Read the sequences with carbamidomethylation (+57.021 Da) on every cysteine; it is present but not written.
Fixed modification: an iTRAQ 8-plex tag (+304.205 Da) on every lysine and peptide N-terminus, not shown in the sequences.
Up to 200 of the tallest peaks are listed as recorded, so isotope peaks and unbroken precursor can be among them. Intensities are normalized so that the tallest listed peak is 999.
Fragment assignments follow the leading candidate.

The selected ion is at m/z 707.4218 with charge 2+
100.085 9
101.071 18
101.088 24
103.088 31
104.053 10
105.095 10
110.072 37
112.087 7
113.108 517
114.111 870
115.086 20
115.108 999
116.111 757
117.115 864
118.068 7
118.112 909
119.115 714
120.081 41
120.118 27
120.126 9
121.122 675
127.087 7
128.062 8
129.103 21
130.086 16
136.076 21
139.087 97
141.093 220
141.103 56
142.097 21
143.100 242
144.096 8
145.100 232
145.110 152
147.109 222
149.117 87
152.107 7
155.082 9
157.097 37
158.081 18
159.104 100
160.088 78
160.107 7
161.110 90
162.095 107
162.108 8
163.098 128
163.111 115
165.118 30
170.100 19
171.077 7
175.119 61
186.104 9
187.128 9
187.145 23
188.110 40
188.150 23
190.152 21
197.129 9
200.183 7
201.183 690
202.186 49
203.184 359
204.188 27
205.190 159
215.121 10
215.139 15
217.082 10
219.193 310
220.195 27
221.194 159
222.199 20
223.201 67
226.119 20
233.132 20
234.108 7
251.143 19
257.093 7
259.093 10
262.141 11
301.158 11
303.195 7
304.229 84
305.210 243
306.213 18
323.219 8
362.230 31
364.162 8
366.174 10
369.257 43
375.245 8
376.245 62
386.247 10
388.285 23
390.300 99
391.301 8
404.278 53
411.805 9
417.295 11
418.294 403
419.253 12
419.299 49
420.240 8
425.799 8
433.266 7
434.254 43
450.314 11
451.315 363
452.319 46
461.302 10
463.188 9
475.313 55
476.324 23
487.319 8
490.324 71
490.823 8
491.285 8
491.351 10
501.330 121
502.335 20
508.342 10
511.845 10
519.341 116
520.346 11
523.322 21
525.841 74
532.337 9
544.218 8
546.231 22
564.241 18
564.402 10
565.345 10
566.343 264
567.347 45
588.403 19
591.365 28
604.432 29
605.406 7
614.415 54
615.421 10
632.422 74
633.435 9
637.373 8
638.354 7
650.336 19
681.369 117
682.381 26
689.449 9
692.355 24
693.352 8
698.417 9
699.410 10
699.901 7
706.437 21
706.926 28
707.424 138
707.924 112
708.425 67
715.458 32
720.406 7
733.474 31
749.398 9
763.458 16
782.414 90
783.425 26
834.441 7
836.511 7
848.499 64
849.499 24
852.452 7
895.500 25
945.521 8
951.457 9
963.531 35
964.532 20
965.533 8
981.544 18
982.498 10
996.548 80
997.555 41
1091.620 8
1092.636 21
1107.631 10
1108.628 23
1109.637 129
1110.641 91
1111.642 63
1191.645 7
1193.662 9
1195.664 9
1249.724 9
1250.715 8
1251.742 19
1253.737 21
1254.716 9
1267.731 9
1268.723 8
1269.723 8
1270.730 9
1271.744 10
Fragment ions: 115.108 -> reporter ion; 118.112 -> reporter ion; 114.111 -> reporter ion; 117.115 -> reporter ion; 116.111 -> reporter ion; 119.115 -> reporter ion; 121.122 -> reporter ion; 113.108 -> reporter ion; 418.294 -> b1; 451.315 -> y1; 566.343 -> y2; 305.210 -> intact tag; 707.424 -> precursor^2; 501.330 -> b2-H2O; 681.369 -> y3; 519.341 -> b2; 707.924 -> precursor^2 isotope; 390.300 -> a1; 782.414 -> y4; 996.548 -> y6; 632.422 -> b3; 708.425 -> precursor^2 2nd isotope; 848.499 -> b5; 614.415 -> b3-H2O; 419.299 -> b1 isotope; 452.319 -> y1 isotope; 567.347 -> y2 isotope; 997.555 -> y6 isotope; 963.531 -> b6; 715.458 -> b4-H2O; 733.474 -> b4; 604.432 -> a3; 120.118 -> reporter ion; 895.500 -> y5; 849.499 -> b5 isotope; 964.532 -> b6 isotope; 502.335 -> b2-H2O isotope; 306.213 -> intact tag isotope; 520.346 -> b2 isotope; 615.421 -> b3-H2O isotope; 491.351 -> a2; 698.417 -> precursor-H2O^2; 945.521 -> b6-H2O; 965.533 -> b6 2nd isotope; 391.301 -> a1 isotope
Candidate: ITITN[+0.9840]DK
P(correct): 0.90
Competing matches: ITLTN[+0.9840]DK, 0.10
Calculated mass: 1412.8336 Da
Matched intensity: 59%
Bonds covered: 6 of 6
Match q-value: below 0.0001
Precursor neutral mass: 1412.829 Da
Stretches of unproven order: none

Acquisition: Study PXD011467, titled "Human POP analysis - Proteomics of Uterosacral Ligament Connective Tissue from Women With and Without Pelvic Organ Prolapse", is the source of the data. The sample was taken from Homo sapiens. Recorded for this sample: material: uterosacral ligament connective tissue. Digestion was done with trypsin. Acquired on Q Exactive.